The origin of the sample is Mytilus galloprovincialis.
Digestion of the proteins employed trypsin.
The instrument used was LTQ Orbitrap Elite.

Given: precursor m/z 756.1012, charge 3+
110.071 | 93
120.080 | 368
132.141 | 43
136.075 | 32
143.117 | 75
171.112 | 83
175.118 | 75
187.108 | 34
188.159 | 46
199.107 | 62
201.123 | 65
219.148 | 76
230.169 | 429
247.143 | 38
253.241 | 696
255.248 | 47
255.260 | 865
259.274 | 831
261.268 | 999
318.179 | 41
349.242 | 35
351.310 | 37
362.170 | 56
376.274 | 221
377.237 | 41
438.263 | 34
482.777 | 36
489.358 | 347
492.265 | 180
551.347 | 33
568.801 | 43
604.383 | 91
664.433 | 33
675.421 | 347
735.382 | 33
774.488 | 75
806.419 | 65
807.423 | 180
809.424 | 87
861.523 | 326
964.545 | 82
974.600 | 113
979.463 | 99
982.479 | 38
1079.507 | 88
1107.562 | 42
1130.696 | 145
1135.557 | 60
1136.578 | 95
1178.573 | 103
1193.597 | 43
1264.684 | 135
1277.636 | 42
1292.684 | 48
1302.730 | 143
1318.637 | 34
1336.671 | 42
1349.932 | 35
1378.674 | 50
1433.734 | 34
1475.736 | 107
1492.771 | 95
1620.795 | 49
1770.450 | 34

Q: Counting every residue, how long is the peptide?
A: 15 amino acid residues.

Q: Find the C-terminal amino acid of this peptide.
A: K = lysine.

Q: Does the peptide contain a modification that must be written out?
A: Yes, the peptide carries a TMT 6/10/11-plex tag on the N-terminus, a TMT 6/10/11-plex tag on K3, deamidation on N4 and a TMT 6/10/11-plex tag on K15.

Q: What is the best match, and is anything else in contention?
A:
1. [+229.1629]-FDK[+229.1629]N[+0.9840]GDGVISVADLK[+229.1629] - secure, 99%

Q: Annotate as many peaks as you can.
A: 120.080 -> Imm-F | 230.169 -> intact tag | 349.242 -> a1+ | 376.274 -> y1+ | 377.237 -> b1+ | 482.777 -> b4++ | 489.358 -> y2+ | 492.265 -> b2+ | 568.801 -> b6++ | 604.383 -> y3+ | 675.421 -> y4+ | 774.488 -> y5+ | 861.523 -> y6+ | 964.545 -> b4+ | 974.600 -> y7+ | 1130.696 -> y9+ | 1264.684 -> a8+ | 1292.684 -> b8+ | 1302.730 -> y11+

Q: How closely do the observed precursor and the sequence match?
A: The calculated m/z is 756.1014, so the error is -0.3 ppm.

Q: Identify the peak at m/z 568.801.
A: At m/z 568.801 the ion is b6++, which denotes the first 6 residues (FDKNGD), charge 2+.

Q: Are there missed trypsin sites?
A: Total missed: 1 (after K3).

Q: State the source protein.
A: EF-hand domain-containing protein (MGAL_10B017415, A0A8B6ELY9), residues 77 to 91.